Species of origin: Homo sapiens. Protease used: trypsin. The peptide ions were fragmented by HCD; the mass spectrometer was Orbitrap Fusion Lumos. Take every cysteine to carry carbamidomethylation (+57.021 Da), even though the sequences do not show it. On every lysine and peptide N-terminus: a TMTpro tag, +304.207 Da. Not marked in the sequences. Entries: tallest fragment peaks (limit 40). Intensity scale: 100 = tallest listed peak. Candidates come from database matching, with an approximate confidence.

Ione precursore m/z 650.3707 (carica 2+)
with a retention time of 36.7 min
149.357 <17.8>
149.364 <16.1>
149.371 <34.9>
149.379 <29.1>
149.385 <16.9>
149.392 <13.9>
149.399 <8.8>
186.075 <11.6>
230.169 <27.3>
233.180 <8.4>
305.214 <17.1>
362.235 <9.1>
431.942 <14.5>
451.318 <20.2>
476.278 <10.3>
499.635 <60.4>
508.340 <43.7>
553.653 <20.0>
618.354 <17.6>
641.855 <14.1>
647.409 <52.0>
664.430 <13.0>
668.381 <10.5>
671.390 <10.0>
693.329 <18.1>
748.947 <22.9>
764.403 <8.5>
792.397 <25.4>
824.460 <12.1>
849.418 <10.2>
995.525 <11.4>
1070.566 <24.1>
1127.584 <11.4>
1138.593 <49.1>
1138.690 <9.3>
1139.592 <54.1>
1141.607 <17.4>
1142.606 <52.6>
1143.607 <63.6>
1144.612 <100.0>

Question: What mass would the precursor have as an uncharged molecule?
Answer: First m/z − 1.00728, then × 2: 1298.727 Da.

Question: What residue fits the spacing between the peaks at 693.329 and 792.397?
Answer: Measured gap 99.068 versus residue mass 99.068: a match to valine (V).

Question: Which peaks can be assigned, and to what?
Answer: 305.214 cleaved tag, 362.235 b1, 451.318 y1, 476.278 b2, 508.340 y2, 641.855 precursor-NH3++, 647.409 y4-NH3, 664.430 y4, 693.329 b4, 764.403 a5, 792.397 b5, 824.460 y5, 849.418 b6

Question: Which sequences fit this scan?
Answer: GNCGVGK [very strong, 99%]

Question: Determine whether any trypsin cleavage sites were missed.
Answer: Zero.

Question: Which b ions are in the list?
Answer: b1, b2, b4, b5 and b6.

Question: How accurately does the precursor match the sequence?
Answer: That is an error of +0.5 ppm, since the calculated m/z is 650.3704.

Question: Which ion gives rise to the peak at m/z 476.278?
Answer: m/z 476.278 is due to b2, that is, the first 2 residues (GN), charge 1+.